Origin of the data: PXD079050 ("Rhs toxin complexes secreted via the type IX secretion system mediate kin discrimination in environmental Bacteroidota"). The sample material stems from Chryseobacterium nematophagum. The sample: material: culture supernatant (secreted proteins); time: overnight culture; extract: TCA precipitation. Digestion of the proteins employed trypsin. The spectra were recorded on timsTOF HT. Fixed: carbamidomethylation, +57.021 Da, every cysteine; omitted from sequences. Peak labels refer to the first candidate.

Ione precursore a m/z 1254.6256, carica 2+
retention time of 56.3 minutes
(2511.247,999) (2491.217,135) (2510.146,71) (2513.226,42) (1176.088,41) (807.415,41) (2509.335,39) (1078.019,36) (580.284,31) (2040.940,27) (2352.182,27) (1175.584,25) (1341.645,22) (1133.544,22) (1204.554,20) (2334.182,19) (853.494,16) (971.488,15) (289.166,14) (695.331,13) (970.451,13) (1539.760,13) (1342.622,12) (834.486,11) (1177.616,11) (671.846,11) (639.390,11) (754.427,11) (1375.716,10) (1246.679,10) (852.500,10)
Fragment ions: y2 = 289.166, y4 = 580.284, y6 = 807.415, y8 = 1133.544, y9 = 1204.554, y10 = 1341.645, y16 = 2040.940, y19^2+ = 1175.584, b9 = 852.500, b13 = 1375.716, b9-H2O = 834.486, y19^2+ 13C = 1176.088
Peptide: GTPVLGLDVWEHAYYLNYQNR, 90%
PTMs: none; Chemical formula: C116H166N30O33; Calculated monoisotopic mass: 2507.2234 Da; Mass error: +5.3 ppm; Share of listed intensity explained: 15%; Neutral mass: 2507.237 Da